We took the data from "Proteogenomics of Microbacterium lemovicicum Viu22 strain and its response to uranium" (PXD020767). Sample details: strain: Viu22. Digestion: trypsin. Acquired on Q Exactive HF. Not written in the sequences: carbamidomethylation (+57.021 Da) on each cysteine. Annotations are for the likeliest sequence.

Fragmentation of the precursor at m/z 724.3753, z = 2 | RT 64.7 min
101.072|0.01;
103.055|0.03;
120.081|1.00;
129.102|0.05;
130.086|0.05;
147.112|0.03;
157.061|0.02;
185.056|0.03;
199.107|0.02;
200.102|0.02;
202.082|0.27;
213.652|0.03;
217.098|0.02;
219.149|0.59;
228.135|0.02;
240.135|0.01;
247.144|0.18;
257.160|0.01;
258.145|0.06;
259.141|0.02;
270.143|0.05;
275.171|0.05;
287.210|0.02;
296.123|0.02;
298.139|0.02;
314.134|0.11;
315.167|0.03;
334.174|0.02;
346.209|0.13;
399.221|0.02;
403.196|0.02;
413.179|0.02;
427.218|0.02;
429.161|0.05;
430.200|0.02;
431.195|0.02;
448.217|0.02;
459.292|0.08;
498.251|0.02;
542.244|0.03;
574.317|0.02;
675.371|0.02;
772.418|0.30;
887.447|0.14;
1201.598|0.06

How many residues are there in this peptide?
Peptide length = 13 residues.

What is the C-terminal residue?
Lysine, written K.

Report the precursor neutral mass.
It comes to 1446.736 Da, via (m/z − 1.00728) × 2.

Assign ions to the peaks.
* 147.11 = y1+
* 275.17 = y2+
* 346.21 = y3+
* 459.29 = y4+
* 574.32 = y5+
* 675.37 = y6+
* 772.42 = y7+
* 887.45 = y8+
* 1201.60 = y11+
* 247.14 = b2+
* 334.17 = b3+
* 448.22 = b4+
* 129.10 = y1-H2O+
* 130.09 = y1-NH3+
* 257.16 = y2-H2O+
* 258.15 = y2-NH3+
* 430.20 = b4-H2O+
* 431.20 = b4-NH3+
* 219.15 = a2+
* 199.11 = PT internal
* 200.10 = AQ internal
* 202.08 = SN internal
* 228.14 = NI internal
* 296.12 = DPT-H2O internal
* 314.13 = DPT internal
* 315.17 = SNI internal
* 427.22 = IDPT internal
* 429.16 = DPTD internal
* 498.25 = PTDIA internal
* 101.07 = Q immonium
* 120.08 = F immonium

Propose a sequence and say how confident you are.
#1 FVSNIDPTDIAQK | 0.99

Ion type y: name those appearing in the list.
y1, y2, y3, y4, y5, y6, y7, y8 and y11.

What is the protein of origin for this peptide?
Glucose-6-phosphate isomerase (pgi, A0A147F198, Microbacterium testaceum), residues 194 to 206.